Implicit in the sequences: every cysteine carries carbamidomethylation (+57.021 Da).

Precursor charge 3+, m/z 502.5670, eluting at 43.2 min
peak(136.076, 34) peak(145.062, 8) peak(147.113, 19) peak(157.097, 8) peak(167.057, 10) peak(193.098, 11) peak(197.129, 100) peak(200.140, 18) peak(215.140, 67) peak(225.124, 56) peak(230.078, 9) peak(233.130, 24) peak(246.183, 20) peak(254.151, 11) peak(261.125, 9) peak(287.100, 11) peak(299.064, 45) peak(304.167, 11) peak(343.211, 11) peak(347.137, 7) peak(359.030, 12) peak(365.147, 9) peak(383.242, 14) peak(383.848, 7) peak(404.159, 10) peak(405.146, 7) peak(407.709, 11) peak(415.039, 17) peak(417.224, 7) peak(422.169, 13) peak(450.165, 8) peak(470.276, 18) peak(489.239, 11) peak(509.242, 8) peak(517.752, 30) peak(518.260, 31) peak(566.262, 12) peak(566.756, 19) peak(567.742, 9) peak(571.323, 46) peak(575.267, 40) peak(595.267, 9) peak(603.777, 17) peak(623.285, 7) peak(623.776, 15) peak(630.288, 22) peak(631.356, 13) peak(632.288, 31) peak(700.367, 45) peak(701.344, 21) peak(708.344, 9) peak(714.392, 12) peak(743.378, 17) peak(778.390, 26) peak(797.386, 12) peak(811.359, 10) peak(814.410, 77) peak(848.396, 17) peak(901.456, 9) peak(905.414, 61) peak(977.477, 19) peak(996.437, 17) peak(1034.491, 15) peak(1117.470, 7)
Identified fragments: immonium Y at 136.076 | y1 at 147.113 | a2 at 215.140 | b2-H2O at 225.124 | int GGN(deam) at 230.078 | y2 at 246.183 | int GGN(deam)G at 287.100 | y3 at 383.242 | y7^2+ at 407.709 | int N(deam)GYN at 450.165 | y4 at 470.276 | y8^2+ at 489.239 | y9-NH3^2+ at 509.242 | y9^2+ at 517.752 | y10-H2O^2+ at 566.262 | y10-NH3^2+ at 566.756 | y5 at 571.323 | y10^2+ at 575.267 | y11-NH3^2+ at 595.267 | y11^2+ at 603.777 | y12-H2O^2+ at 623.285 | y12-NH3^2+ at 623.776 | y12^2+ at 632.288 | y6 at 700.367 | y7-NH3 at 797.386 | y7 at 814.410 | y8 at 977.477 | y9 at 1034.491
Sequence: ELGGN(deam)GYNETSHVK 0.99
Modified residues: deamidation on N5
Formula: C63H96N18O25
Calculated mass: 1504.6794 Da
Error: -0.2 ppm
Explained intensity: 52%
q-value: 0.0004
Neutral mass: 1504.679 Da

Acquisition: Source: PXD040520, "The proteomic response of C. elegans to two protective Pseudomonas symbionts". Biological source: Caenorhabditis elegans. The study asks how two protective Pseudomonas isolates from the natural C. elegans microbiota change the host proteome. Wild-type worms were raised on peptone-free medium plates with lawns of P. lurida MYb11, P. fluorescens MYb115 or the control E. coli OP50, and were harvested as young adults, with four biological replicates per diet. Sample details: material: whole body; genotype: wild type; treatment: Escherichia coli OP50 (control); time: 12 h post L4 (young adult); medium: peptone-free medium plates. Proteolysis: trypsin. For these measurements the instrument was Orbitrap Fusion Lumos and fragmentation was done by HCD.